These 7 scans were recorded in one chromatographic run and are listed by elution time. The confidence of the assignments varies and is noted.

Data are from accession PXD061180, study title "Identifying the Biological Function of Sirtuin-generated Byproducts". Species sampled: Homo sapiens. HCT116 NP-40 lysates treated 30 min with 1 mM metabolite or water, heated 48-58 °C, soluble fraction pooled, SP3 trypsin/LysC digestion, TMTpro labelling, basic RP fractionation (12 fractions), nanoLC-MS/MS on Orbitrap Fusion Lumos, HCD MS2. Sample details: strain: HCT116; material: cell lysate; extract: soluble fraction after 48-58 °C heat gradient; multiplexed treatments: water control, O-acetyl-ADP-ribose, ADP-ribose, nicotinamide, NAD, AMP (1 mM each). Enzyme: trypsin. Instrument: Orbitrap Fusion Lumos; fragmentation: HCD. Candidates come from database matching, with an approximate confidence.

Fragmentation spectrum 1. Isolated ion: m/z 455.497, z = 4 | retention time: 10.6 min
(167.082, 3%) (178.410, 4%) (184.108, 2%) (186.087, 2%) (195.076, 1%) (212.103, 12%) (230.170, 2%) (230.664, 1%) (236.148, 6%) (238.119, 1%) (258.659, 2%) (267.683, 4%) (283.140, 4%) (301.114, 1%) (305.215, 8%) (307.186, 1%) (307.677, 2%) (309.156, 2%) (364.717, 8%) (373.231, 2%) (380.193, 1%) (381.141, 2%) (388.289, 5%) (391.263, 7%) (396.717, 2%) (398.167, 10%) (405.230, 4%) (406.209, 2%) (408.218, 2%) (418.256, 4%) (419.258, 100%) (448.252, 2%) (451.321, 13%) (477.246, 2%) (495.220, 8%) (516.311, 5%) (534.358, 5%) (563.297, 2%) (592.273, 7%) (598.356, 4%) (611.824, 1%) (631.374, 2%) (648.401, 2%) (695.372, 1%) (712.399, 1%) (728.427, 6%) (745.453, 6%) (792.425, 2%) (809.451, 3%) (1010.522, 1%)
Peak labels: 419.26 b1; 451.32 y1; 212.10 internal PN; 398.17 internal PNAD; 495.22 internal PPNAD; 305.22 tag ion; 592.27 internal PPPNAD; 391.26 a1; 745.45 y4-CH4SO; 534.36 y2-CH4SO; 516.31 b2; 405.23 y4++; 283.14 internal PNA; 598.36 y2; 809.45 y4; 396.72 y4-NH3++; 184.11 internal PN-CO; 648.40 y3-CH4SO; 309.16 internal PPN; 186.09 internal NA; 406.21 internal PPPN; 373.23 y4-CH4SO++; 792.43 y4-NH3; 477.25 internal PPPNA; 712.40 y3; 1010.52 b7; 301.11 internal NAD; 380.19 internal PPNA; 695.37 y3-NH3
Peptide: (tmtpro)-NPPPNADPNM(ox)K(tmtpro)
Certainty: very high, 99%
Not ruled out: none found
Share of listed intensity explained: 78%
Source protein: Far upstream element-binding protein 1 (FUBP1, Q96AE4)
Species: Homo sapiens
Stretches of unproven order: P3-D7

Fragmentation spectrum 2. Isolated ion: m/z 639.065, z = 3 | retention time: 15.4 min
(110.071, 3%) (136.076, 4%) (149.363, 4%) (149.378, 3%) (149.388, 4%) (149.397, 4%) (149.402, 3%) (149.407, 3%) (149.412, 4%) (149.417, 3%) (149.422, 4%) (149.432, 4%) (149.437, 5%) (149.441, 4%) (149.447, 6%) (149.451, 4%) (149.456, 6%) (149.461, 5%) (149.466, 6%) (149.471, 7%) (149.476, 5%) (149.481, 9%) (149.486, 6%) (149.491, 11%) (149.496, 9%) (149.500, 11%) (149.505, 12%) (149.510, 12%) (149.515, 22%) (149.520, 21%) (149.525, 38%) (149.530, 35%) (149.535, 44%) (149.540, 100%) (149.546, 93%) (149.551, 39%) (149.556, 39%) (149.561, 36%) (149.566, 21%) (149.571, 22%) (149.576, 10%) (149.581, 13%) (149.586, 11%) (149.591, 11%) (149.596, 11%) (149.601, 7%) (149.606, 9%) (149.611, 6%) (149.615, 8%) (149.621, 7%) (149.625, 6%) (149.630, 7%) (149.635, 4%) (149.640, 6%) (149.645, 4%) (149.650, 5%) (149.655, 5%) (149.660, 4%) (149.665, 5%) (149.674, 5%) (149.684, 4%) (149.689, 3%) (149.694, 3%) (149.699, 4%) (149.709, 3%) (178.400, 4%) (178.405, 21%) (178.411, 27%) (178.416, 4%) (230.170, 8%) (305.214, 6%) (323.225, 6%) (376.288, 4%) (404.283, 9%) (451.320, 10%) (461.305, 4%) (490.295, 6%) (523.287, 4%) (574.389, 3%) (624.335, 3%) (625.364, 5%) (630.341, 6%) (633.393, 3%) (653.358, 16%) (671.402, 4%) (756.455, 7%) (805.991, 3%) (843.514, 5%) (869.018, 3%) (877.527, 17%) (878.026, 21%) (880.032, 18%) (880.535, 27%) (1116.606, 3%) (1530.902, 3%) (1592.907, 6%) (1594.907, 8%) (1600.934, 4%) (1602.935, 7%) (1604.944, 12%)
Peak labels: 451.32 y1; 404.28 b1; 756.46 y8++; 305.21 tag ion; 671.40 y6++; 376.29 a1; 461.31 b2; 633.39 parent-NH3+++; 574.39 b3
Peptide: (tmtpro)-VGISQENK(tmtpro)K(tmtpro)
Certainty: high, 85%
Not ruled out: something else [very low, 15%]
Share of listed intensity explained: 4%
Source protein: PSME3-interacting protein (PSME3IP1, Q9GZU8)
Species: Homo sapiens
Stretches of unproven order: S4-K8

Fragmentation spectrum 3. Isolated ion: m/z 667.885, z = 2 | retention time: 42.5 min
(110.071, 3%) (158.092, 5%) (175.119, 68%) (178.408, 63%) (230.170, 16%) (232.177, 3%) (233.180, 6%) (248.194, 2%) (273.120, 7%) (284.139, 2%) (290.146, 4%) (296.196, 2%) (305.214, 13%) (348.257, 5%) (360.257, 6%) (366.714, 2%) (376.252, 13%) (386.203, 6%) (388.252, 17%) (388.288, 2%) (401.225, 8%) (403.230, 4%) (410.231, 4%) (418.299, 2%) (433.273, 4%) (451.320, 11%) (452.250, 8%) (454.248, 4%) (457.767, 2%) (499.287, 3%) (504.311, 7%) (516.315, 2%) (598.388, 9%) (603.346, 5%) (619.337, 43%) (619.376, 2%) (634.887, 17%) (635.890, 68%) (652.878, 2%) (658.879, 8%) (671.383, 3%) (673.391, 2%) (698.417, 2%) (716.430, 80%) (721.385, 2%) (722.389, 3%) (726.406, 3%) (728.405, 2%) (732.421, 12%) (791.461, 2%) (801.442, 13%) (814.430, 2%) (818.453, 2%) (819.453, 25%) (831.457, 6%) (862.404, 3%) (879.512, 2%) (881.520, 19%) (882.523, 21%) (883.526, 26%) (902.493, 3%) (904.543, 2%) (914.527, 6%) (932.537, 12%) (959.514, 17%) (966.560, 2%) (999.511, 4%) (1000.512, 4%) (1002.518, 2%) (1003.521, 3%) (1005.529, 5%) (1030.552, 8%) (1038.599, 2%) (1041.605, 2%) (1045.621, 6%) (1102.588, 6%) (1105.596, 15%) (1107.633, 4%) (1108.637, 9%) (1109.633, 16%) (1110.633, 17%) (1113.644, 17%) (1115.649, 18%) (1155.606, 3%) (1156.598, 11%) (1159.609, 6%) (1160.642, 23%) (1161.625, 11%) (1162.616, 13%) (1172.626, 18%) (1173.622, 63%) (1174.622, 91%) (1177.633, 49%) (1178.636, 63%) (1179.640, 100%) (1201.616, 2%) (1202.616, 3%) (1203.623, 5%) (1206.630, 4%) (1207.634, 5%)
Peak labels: 716.43 y6; 175.12 y1; 619.34 b4; 819.45 b6; 1160.64 b9; 959.51 y9; 376.25 b1; 801.44 b6-H2O; 305.21 tag ion; 932.54 b7; 732.42 b5; 658.88 parent-H2O++; 504.31 b3; 273.12 y2-NH3; 914.53 b7-H2O; 386.20 y3-NH3; 1045.62 b8; 831.46 y7; 603.35 y5; 158.09 y1-NH3; 348.26 a1; 290.15 y2; 433.27 b2; 403.23 y3; 499.29 y4-NH3; 902.49 y8; 814.43 y7-NH3; 516.32 y4; 791.46 a6; 904.54 a7; 698.42 y6-H2O
Peptide: (tmtpro)-AGADLSLLDR
Certainty: very high, 99%
Not ruled out: none found
Share of listed intensity explained: 31%
Source protein: Nuclear factor NF-kappa-B p105 subunit (NFKB1, P19838)
Species: Homo sapiens
Stretches of unproven order: none

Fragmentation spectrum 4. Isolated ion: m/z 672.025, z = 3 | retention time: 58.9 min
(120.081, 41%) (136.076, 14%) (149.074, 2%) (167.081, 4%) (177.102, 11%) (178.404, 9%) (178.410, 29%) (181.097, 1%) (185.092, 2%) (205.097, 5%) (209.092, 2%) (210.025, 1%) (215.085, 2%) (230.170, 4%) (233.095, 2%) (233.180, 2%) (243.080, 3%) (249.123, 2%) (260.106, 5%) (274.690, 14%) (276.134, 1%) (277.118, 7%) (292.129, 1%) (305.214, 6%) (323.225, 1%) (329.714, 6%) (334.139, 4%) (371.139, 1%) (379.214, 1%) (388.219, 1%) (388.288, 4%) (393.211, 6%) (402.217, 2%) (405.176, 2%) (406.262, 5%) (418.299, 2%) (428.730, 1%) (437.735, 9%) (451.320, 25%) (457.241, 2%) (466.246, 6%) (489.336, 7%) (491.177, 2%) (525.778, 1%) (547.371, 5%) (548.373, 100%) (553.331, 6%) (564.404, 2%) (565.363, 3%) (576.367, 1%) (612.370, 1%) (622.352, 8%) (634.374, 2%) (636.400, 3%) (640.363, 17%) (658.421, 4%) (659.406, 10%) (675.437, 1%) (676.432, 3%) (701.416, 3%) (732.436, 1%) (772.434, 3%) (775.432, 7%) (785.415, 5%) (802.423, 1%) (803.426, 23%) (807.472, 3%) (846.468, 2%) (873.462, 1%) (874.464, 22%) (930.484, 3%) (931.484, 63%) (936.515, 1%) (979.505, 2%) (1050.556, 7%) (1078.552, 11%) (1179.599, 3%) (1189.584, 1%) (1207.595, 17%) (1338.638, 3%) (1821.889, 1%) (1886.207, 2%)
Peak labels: 548.37 y2; 931.48 b6; 120.08 immonium F; 451.32 y1; 803.43 b4; 874.46 b5; 1207.60 b8; 640.36 b3; 274.69 y2++; 136.08 immonium Y; 177.10 internal GF-CO; 1078.55 b7; 659.41 y3-NH3; 622.35 b3-H2O; 277.12 internal FE; 1050.56 a7; 775.43 a4; 553.33 b2; 305.21 tag ion; 406.26 b1; 785.42 b4-H2O; 205.10 internal GF; 260.11 internal MQ; 334.14 internal GFE; 658.42 y3-H2O; 1338.64 b9; 676.43 y3; 807.47 y4; 1179.60 a8; 249.12 internal FE-CO; 405.18 internal AGFE; 846.47 a5; 936.52 y5; 276.13 internal AGF; 612.37 a3; 1189.58 b8-H2O; 292.13 internal YAG
Peptide: (tmtpro)-TFSYAGFEMQPK(tmtpro)
Certainty: very high, 99%
Not ruled out: none found
Share of listed intensity explained: 75%
Source protein: T-complex protein 1 subunit eta (CCT7, Q99832)
Species: Homo sapiens
Stretches of unproven order: none

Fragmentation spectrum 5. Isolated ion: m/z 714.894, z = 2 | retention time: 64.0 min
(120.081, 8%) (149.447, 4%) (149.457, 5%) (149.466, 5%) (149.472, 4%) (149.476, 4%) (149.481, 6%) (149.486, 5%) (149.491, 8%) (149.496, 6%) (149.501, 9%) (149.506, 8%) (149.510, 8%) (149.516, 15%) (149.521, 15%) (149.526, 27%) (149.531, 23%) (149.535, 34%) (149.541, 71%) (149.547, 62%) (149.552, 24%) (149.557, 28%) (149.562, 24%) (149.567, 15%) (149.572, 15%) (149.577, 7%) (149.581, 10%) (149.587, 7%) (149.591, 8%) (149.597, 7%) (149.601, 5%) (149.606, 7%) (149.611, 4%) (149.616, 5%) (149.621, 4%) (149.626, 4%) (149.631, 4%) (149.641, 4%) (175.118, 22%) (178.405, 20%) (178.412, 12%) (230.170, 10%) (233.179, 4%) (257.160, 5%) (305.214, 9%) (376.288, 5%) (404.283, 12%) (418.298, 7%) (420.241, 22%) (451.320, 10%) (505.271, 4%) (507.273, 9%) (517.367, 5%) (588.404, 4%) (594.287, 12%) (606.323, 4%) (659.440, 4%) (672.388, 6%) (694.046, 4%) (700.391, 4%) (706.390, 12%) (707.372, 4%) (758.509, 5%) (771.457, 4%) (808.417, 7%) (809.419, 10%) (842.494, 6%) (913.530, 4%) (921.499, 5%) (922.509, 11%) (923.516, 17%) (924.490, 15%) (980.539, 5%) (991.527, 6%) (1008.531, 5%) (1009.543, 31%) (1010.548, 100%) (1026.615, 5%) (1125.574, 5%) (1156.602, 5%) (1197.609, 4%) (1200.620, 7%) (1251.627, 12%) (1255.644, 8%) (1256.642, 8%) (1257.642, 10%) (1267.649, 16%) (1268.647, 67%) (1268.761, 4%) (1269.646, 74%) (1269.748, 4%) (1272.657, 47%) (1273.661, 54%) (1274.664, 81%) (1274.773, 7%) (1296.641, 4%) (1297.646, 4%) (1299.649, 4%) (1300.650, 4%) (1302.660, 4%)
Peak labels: 1009.54 y9; 420.24 b1; 175.12 y1; 922.51 y8; 305.21 tag ion; 507.27 b2; 120.08 immonium F; 808.42 b5; 991.53 y9-H2O; 921.50 b6; 1008.53 b7; 257.16 y2-NH3; 980.54 a7; 505.27 y9++
Peptide: (tmtpro)-DSPFGLSFVR
Certainty: high, 90%
Not ruled out: none found
Share of listed intensity explained: 11%
Source protein: DNA repair protein XRCC1 (XRCC1, P18887)
Species: Homo sapiens
Stretches of unproven order: P3-G5, F8-V9

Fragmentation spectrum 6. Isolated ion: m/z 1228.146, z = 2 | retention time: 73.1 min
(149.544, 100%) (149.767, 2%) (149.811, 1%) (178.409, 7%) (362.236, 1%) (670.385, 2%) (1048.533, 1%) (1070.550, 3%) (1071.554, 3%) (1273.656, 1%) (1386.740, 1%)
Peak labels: 1071.55 y6 isotope; 1070.55 y6; 670.39 b4; 362.24 b1
Peptide: (tmtpro)-GPPNPNVEYIPFDEMK(tmtpro)
Certainty: low, 60%
Not ruled out: something else [low, 40%]

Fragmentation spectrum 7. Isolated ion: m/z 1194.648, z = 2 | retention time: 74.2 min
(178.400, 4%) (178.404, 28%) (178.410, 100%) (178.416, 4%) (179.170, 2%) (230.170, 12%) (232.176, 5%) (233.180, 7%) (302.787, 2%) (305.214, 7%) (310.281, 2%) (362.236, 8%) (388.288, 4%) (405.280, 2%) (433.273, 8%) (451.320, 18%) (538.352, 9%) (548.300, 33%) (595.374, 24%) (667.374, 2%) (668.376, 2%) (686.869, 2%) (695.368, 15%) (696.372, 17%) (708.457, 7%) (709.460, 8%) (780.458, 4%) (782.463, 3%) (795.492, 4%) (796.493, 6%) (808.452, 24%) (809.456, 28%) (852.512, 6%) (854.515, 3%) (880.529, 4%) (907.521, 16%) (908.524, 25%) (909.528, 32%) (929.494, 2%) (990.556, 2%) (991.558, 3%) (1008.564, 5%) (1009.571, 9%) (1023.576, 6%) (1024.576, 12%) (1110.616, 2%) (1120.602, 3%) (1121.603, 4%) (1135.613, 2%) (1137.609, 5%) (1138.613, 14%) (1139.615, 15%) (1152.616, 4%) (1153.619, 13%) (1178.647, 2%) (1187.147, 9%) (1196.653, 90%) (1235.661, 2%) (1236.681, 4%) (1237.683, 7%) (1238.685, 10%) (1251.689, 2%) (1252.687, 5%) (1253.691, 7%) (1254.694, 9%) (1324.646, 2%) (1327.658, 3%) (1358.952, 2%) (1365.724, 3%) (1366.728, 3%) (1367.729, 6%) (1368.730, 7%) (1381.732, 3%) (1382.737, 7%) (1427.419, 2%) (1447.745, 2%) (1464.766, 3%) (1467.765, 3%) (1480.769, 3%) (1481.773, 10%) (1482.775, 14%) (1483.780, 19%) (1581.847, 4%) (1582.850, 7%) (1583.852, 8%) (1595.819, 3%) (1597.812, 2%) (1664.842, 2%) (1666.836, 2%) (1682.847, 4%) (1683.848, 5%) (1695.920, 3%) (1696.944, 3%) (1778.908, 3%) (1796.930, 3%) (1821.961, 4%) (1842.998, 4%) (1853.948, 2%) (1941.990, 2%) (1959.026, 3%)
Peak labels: 548.30 b3; 909.53 y7; 808.45 b5; 595.37 y3; 1483.78 y12 2nd isotope; 451.32 y1; 907.52 b6; 695.37 b4; 1482.78 y12 isotope; 1481.77 y12; 538.35 y2; 362.24 b1; 433.27 b2; 708.46 y4; 305.21 tag ion; 1023.58 y8; 852.51 y6; 1137.61 b8; 1008.56 b7; 795.49 y5; 780.46 a5; 1236.68 b9; 1152.62 y9; 1366.73 b10 isotope; 1365.72 b10; 990.56 b7-H2O; 1251.69 y10; 405.28 a2; 667.37 a4
Peptide: (tmtpro)-GADFLVTEVENGGSLGSK(tmtpro)
Certainty: very high, 99%
Not ruled out: none found
Share of listed intensity explained: 33%
Source protein: Pyruvate kinase PKM (PKM, P14618)
Species: Homo sapiens
Stretches of unproven order: none